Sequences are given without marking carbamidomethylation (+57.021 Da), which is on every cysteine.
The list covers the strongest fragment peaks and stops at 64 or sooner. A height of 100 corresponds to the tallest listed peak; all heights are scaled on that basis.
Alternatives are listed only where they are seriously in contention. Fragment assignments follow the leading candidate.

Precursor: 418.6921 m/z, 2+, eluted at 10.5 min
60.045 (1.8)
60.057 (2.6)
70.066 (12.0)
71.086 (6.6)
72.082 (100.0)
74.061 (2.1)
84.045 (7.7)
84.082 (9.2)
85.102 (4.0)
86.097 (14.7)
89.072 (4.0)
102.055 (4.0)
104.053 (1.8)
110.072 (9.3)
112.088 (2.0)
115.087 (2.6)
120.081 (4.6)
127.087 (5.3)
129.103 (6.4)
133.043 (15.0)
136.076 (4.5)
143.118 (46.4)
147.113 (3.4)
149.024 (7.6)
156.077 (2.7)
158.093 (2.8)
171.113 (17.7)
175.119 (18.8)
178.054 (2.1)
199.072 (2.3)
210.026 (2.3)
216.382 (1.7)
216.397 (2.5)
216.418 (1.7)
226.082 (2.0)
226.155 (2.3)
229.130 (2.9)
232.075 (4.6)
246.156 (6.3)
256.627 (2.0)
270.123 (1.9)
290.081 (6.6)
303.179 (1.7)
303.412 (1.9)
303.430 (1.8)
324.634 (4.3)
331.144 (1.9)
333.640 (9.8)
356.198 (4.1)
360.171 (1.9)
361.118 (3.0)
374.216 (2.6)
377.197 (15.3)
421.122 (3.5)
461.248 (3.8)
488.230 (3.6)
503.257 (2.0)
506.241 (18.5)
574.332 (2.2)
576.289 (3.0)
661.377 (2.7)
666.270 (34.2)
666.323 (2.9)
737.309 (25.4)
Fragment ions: y1 +R at 175.119 | y2 +A at 246.156 | y3 +M at 377.197 | y4 +E at 506.241 | y5 +C at 666.270 | y5^2 at 333.640 | y6 +A at 737.309 | b2 +VA at 171.113 | b3 +C at 331.144 | y1-17 at 158.093 | y2-17 at 229.130 | y3-17 at 360.171 | y4-18 at 488.230 | y5-18^2 at 324.634 | a2 at 143.118 | int AC at 232.075 | int CE at 290.081 | int ACE at 361.118 | int CEM at 421.122 | imm V at 72.082 | imm E-18 at 84.045 | imm E at 102.055 | imm M at 104.053 | imm R-17 at 112.088 | imm C(cam) at 133.043
Interpretation: VACEMAR - confident
Precursor error: +1.9 ppm; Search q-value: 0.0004; Measured neutral mass: 835.370 Da; Residues the ladder does not order: none

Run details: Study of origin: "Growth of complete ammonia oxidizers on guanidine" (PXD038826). Species sampled: Candidatus Nitrospira inopinata. The sample was digested using trypsin. Mass spectrometer: Q Exactive HF. Fragmentation method: HCD.